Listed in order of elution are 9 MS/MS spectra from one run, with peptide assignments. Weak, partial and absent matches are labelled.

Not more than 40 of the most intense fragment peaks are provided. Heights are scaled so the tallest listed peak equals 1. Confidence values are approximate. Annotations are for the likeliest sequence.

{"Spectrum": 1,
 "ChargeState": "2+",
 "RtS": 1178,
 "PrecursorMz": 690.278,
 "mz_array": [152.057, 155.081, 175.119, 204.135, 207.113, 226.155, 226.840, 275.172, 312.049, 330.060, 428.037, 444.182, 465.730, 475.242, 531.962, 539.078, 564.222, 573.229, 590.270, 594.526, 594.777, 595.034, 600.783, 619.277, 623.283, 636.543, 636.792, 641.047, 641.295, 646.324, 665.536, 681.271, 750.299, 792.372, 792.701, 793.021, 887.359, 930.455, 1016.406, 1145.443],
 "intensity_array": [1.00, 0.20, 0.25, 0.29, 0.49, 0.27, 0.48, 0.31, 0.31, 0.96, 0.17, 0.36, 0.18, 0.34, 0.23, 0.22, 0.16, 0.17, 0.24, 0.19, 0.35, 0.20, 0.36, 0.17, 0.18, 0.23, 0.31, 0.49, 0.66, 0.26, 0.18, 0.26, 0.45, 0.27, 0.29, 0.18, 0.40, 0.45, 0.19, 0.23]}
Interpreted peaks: 175.12 y1 +R | 475.24 y3 +HY | 590.27 y4 +D | 750.30 y5 +C[+57.0215] | 887.36 y6 +H | 444.18 y6 2+ | 1016.41 y7 +E | 1145.44 y8 +E | 573.23 y8 2+ | 564.22 y8-H2O 2+ | 207.11 a2 | 681.27 precursor-H2O 2+
Candidate: SFEEHC[+57.0215]DHYR - 99%
Formula: C58H78N18O20S
Intensity explained: 28%
Species: Escherichia coli
Observed mass: 1378.541 Da
Termini: one end was not made by the enzyme

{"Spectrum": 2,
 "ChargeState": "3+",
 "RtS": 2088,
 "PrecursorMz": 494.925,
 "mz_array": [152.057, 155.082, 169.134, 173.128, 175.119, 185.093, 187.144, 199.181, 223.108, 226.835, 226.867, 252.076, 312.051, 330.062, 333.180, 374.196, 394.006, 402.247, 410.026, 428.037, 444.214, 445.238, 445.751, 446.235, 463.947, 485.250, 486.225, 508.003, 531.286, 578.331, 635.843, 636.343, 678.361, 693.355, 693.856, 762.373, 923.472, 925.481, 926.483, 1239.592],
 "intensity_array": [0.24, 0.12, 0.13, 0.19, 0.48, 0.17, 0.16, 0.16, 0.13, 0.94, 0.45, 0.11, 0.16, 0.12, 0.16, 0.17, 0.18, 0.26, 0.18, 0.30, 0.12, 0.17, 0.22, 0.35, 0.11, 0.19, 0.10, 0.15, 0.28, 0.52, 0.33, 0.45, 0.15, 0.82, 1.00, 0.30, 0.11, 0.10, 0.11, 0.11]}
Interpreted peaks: 333.18 y3 +GEK | 578.33 y11 2+ | 635.84 y12 2+ +D | 693.36 y13 2+ +D | 923.47 b9 | 444.21 y4-NH3 | 374.20 b7-H2O 2+ | 185.09 a2 | 636.34 y12 2+ isotope | 693.86 y13 2+ isotope
Candidate: PDDARPLSAVQGEK - 80%
Observed mass: 1481.753 Da

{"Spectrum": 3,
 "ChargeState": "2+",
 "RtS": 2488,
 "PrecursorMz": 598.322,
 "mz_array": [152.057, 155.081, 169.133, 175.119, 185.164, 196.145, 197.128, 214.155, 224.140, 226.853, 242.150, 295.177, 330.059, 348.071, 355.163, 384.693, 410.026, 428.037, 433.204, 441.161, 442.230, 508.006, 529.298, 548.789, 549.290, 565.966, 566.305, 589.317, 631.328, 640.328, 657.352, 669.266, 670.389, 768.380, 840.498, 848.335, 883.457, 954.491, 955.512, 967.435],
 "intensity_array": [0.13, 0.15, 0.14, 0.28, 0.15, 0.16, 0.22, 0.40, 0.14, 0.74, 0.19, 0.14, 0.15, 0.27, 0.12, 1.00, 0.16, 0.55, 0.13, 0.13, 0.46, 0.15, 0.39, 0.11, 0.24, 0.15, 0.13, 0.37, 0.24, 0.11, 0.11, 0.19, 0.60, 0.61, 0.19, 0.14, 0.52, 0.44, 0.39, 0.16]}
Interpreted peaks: 529.30 y5 | 657.35 y6 +Q | 883.46 y8 +PE | 442.23 y8 2+ | 954.49 y9 +A | 242.15 b2 +QI | 640.33 y6-NH3 | 224.14 b2-H2O | 295.18 b3-H2O | 214.16 a2 | 589.32 precursor-H2O 2+ | 355.16 PEQ internal
Candidate: QIAPEQPLGDK - 75%
Observed mass: 1194.629 Da

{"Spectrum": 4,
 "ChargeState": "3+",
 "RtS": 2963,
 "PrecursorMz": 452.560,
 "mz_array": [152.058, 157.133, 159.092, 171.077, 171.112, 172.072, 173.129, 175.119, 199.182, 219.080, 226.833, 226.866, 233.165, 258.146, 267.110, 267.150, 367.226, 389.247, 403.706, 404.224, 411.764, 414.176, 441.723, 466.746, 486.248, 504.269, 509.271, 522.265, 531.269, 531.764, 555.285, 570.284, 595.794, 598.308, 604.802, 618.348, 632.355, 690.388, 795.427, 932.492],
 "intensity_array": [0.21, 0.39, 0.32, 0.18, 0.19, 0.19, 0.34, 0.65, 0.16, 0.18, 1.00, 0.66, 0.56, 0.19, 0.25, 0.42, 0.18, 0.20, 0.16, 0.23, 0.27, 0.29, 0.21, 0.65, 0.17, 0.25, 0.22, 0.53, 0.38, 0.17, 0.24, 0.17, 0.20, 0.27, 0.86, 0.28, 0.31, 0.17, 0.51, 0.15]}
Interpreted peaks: 389.25 y3 +LEK | 504.27 y4 +D | 632.36 y5 +K | 795.43 y6 +Y | 932.49 y7 +H | 466.75 y7 2+ | 531.27 y8 2+ +E | 604.80 y9 2+ +F | 258.15 y2-H2O | 522.27 y8-H2O 2+ | 595.79 y9-H2O 2+ | 531.76 b8-H2O 2+ | 267.15 a2 | 414.18 FEH internal
Candidate: FFEHYKDLEK - 99%
Formula: C65H90N14O18
Intensity explained: 39%
Species: Escherichia coli
Observed mass: 1354.658 Da
Termini: one end was not made by the enzyme

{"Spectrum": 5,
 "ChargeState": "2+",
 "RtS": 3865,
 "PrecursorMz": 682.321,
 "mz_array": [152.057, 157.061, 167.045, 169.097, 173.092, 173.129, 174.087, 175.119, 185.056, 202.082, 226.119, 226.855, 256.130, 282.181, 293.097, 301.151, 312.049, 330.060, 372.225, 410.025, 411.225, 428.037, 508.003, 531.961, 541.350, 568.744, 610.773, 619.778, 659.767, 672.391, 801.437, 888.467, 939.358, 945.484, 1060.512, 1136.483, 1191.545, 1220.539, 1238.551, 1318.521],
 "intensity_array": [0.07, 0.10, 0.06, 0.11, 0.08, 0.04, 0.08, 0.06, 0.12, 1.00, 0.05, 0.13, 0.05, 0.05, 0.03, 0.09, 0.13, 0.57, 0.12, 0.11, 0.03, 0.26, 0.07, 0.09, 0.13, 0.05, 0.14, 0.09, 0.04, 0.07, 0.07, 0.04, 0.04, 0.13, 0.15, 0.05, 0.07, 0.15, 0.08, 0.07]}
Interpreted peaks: 175.12 y1 +R | 541.35 y5 | 672.39 y6 +M | 801.44 y7 +E | 888.47 y8 +S | 945.48 y9 +G | 1060.51 y10 +D | 1191.55 y11 +M | 173.09 b2 +TA
Candidate: TAMDGSEMPGVIR - 99%
Formula: C55H94N16O20S2
Intensity explained: 16%
Species: Escherichia coli
Observed mass: 1362.627 Da
Termini: one end was not made by the enzyme

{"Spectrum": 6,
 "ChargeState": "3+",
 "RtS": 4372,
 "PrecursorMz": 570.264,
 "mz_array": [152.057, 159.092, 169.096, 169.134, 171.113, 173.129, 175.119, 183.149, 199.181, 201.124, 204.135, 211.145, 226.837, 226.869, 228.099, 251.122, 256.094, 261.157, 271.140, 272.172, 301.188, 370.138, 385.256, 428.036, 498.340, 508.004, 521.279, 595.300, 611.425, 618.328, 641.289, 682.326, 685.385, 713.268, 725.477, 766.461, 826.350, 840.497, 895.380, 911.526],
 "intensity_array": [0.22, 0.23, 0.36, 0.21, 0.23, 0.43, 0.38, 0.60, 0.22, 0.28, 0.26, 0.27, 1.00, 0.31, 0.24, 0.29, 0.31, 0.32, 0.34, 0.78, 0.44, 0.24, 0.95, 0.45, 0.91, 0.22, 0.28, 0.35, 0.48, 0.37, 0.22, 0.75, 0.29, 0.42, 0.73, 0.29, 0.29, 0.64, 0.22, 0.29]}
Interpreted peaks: 595.30 y5 | 682.33 y6 +S | 713.27 b6 | 826.35 b7 +L | 618.33 y6-CH4SO | 895.38 b8-H2O
Candidate: HC[+57.0215]QETGLSLSGLM[+15.9949]MK picked at isotope +1 - 30%; or HC[+57.0215]QETGLSLSGLMM[+15.9949]K picked at isotope +1 - 25%
The site of the modification is ambiguous.
Observed mass: 1707.770 Da (M+1 peak)

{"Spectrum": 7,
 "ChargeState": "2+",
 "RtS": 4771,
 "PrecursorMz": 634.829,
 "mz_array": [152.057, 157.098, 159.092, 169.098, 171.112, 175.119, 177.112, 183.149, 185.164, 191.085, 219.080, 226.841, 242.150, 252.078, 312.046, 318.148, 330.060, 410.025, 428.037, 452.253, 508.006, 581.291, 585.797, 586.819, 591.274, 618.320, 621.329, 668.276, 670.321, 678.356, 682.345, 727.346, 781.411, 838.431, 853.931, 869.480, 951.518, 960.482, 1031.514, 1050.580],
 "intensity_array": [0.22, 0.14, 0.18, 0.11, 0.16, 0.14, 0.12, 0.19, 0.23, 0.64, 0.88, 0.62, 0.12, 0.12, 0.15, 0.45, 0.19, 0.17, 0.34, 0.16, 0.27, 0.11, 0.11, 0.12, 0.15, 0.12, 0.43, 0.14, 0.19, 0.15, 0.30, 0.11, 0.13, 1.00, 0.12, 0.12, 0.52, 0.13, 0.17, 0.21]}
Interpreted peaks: 452.25 y4 | 581.29 y5 +E | 682.35 y6 +T | 781.41 y7 +V | 838.43 y8 +G | 951.52 y9 +I | 1050.58 y10 +V | 219.08 b2 +SM | 318.15 b3 +V | 191.09 a2 | 157.10 GV internal | 171.11 IG internal
Candidate: SMVIGVTEGFTK - 99%
Formula: C56H93N13O18S
Intensity explained: 47%
Species: Escherichia coli
Observed mass: 1267.643 Da
Termini: one end was not made by the enzyme

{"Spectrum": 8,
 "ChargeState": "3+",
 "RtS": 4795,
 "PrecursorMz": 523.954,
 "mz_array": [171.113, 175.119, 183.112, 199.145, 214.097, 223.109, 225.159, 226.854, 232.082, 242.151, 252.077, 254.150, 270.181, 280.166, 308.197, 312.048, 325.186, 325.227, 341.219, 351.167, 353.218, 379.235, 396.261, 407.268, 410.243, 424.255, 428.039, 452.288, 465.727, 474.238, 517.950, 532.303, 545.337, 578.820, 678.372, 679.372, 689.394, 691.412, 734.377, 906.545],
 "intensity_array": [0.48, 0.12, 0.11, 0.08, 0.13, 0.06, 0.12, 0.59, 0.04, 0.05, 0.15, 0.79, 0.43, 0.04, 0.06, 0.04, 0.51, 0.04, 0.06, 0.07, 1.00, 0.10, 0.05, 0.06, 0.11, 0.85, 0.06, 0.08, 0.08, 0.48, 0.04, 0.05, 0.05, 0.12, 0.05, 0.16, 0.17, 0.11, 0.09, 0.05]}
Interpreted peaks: 691.41 y6 | 906.55 y8 +SK | 578.82 y10 2+ +SY | 517.95 precursor-NH3 3+
Candidate: QNGISYSKFINGLK picked at isotope +1 - 55%
Observed mass: 1568.840 Da (M+1 peak)

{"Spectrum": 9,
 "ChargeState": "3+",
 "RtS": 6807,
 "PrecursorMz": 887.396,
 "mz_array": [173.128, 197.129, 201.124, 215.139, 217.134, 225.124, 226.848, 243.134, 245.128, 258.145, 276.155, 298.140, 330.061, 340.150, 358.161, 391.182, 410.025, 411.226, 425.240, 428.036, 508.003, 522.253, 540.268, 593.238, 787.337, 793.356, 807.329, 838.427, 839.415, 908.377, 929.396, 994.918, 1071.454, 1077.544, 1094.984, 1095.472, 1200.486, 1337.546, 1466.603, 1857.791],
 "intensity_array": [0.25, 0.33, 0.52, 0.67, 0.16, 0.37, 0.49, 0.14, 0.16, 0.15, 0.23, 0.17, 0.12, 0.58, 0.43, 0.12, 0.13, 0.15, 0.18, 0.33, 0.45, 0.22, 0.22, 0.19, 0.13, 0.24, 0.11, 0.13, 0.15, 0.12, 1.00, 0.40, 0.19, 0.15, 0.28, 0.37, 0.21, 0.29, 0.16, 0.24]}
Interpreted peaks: 276.16 y2 +EK | 391.18 y3 +D | 593.24 y5 +SD | 793.36 y7 +SL | 908.38 y8 +D | 1071.45 y9 +Y | 1200.49 y10 +E | 1337.55 y11 +H | 1466.60 y12 +E | 807.33 y13 2+ +F | 1857.79 y15 +PF | 929.40 y15 2+ | 994.92 y16 2+ +M | 1094.98 y18 2+ +SI | 243.13 b2 +EL | 358.16 b3 +D | 258.15 y2-H2O | 225.12 b2-H2O | 340.15 b3-H2O | 540.27 b5-H2O | 215.14 a2 | 173.13 IS-CO internal | 201.12 IS internal | 217.13 PF-CO internal | 245.13 PF internal | 787.34 PFFEHE internal
Candidate: ELDISIMPFFEHEYDSLSDDEK picked at isotope +1 - 99%
Formula: C118H171N25O43S
Intensity explained: 69%
Species: Escherichia coli
Observed mass: 2659.166 Da (M+1 peak)

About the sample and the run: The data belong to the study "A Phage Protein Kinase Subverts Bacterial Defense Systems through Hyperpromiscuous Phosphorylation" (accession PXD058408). Sample source (organism): Escherichia coli. Conditions of this sample: material: cells. Cleavage enzyme: trypsin. The data were collected using HCD fragmentation.